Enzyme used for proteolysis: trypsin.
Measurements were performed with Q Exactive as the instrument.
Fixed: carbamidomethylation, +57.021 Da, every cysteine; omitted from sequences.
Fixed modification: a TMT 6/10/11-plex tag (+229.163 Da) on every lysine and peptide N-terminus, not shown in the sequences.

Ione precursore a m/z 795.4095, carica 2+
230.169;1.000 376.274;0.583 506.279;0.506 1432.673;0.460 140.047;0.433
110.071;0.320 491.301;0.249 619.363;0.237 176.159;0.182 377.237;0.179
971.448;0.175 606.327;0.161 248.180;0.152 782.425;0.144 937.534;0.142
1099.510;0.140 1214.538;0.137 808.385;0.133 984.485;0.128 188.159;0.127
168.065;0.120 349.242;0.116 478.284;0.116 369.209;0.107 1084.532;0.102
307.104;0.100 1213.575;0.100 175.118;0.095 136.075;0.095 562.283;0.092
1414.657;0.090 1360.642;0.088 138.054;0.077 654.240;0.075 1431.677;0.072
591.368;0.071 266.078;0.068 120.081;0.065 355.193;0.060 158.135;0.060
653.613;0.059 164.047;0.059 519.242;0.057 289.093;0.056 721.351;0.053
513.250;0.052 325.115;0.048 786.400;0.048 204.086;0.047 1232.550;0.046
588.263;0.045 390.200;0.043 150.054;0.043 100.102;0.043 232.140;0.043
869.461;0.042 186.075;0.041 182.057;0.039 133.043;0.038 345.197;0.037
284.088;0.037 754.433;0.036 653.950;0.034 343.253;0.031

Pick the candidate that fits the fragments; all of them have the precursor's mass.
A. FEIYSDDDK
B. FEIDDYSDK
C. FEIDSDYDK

(A)
Matched b and y fragment ions: 16 for A, 10 for B and 10 for C.

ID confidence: confident
Peaks accounted for: 120.081 is imm. F, 136.075 is imm. Y, 230.169 is tag ion, 349.242 is a1, 376.274 is y1, 377.237 is b1, 478.284 is a2, 491.301 is y2, 506.279 is b2, 591.368 is a3, 606.327 is y3, 619.363 is b3, 721.351 is y4, 754.433 is a4, 782.425 is b4, 786.400 is parent-H2O++, 808.385 is y5, 869.461 is b5, 971.448 is y6, 984.485 is b6, 1084.532 is y7, 1099.510 is b7, 1213.575 is y8, 1214.538 is b8